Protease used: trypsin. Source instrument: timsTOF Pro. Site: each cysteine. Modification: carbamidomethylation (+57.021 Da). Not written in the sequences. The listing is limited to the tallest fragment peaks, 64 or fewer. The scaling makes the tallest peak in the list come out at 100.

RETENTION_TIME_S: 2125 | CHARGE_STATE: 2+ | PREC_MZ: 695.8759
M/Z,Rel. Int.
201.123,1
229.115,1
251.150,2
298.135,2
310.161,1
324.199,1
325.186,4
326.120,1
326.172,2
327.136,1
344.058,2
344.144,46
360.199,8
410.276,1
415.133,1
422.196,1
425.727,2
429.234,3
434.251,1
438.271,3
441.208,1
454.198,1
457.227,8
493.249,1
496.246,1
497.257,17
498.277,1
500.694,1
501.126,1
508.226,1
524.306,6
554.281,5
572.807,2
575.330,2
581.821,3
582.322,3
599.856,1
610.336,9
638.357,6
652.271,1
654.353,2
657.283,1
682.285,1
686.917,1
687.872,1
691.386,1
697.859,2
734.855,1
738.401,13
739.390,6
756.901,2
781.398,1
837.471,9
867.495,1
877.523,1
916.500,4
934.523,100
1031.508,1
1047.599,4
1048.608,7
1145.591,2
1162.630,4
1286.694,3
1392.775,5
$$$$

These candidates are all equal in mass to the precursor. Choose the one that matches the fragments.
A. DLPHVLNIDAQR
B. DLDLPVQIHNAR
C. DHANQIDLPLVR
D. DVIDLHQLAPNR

Best fit: B
Matching the b and y ions to the spectrum gives 5 for A, 17 for B, 1 for C and 1 for D.

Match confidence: 99%
Annotation:
a2 201.123
b2 229.115
int IH 251.150
int PVQ 325.186
int DLP 326.172
b3 344.144
y3 360.199
a4 429.234
int LPVQ 438.271
b4 457.227
int QIHN 493.249
y4 497.257
y9^2 524.306
b5 554.281
y10-H2O^2 572.807
int PVQIH 575.330
y10^2 581.821
y10^2 13C 582.322
y5 610.336
y11^2 638.357
y6 738.401
b7 781.398
y7 837.471
y8 934.523
y9 1047.599
b10 1145.591
y10 1162.630